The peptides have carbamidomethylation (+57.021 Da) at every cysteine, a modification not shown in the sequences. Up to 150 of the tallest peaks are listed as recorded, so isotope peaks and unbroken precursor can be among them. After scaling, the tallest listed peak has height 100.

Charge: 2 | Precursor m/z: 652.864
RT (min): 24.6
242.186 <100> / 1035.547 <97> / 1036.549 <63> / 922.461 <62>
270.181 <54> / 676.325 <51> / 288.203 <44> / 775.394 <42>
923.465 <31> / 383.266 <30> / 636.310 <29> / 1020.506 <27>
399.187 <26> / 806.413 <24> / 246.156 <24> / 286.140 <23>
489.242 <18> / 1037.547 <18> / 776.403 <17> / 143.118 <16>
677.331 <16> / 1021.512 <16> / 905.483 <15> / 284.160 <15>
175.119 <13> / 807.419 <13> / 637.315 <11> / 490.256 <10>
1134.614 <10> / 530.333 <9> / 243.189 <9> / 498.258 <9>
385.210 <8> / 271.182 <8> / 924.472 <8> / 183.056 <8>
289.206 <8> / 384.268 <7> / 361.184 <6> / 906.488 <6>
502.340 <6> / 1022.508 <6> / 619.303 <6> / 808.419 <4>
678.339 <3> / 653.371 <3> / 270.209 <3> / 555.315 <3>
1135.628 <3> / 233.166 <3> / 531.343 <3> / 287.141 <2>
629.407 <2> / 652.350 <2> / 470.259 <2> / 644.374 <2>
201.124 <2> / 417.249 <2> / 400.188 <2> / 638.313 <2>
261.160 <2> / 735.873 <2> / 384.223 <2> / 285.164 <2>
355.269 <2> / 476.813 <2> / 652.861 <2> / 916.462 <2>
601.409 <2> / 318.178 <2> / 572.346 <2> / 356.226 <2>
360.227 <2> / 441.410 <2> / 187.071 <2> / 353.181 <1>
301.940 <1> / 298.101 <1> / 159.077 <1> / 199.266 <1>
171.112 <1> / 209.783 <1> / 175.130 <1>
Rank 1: [+42.0106]-KVLFVGESDIR
ID confidence: fair, 80%
Alternatives: K[+42.0106]VLFVGESDIR, speculative, 20%
Protein: HCLS1-binding protein 3 (HS1BP3, Q53T59)
Species: Homo sapiens
Marked peaks for the first candidate:
m/z 242.186: a2
m/z 1035.547: y9
m/z 1036.549: y9 isotope
m/z 922.461: y8
m/z 270.181: b2
m/z 676.325: y6
m/z 288.203: y2
m/z 775.394: y7
m/z 923.465: y8 isotope
m/z 383.266: b3
m/z 286.140: VGE internal
m/z 1037.547: y9 2nd isotope
m/z 776.403: y7 isotope
m/z 143.118: a1
m/z 677.331: y6 isotope
m/z 175.119: y1
m/z 1134.614: y10
m/z 530.333: b4
m/z 243.189: a2 isotope
m/z 271.182: b2 isotope
m/z 924.472: y8 2nd isotope
m/z 289.206: y2 isotope
m/z 384.268: b3 isotope
m/z 502.340: a4
m/z 619.303: y5
m/z 678.339: y6 2nd isotope
m/z 233.166: LF-CO internal
m/z 287.141: VGE internal isotope
m/z 629.407: b5
m/z 417.249: LFVG internal
m/z 261.160: LF internal
m/z 355.269: a3
m/z 652.861: precursor++
m/z 601.409: a5
m/z 360.227: VLF internal
m/z 187.071: GE internal
m/z 159.077: GE-CO internal
m/z 171.112: b1

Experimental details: Species of origin: Homo sapiens. Protease for the digest: trypsin. Fragmented using HCD.